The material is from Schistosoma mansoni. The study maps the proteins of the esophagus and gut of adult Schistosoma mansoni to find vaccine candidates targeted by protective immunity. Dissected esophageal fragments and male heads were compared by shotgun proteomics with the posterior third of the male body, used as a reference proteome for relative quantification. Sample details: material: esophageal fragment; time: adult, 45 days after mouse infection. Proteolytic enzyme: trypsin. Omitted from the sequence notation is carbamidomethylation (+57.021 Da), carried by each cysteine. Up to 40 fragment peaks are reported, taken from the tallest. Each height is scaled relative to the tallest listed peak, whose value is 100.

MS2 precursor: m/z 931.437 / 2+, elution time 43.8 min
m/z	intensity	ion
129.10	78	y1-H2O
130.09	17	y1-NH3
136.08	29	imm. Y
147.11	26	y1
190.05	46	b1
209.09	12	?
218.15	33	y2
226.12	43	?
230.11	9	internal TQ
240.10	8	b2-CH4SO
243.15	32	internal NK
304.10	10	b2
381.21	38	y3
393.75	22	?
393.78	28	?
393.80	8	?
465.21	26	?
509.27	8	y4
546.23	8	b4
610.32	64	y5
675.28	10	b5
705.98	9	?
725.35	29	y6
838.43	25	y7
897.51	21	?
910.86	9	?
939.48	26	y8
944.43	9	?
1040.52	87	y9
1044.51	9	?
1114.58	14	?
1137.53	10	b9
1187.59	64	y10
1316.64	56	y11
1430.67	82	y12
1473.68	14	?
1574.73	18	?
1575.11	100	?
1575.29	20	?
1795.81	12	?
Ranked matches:
- [Acetyl]-M[Oxidation]NKNEFTTIDTQYAK, probability 99%
Calculated mass: 1860.8564 Da | Intensity explained: 68% | Protein match: MFS domain-containing protein (A0A3Q0KP03) | Order taken from the database: none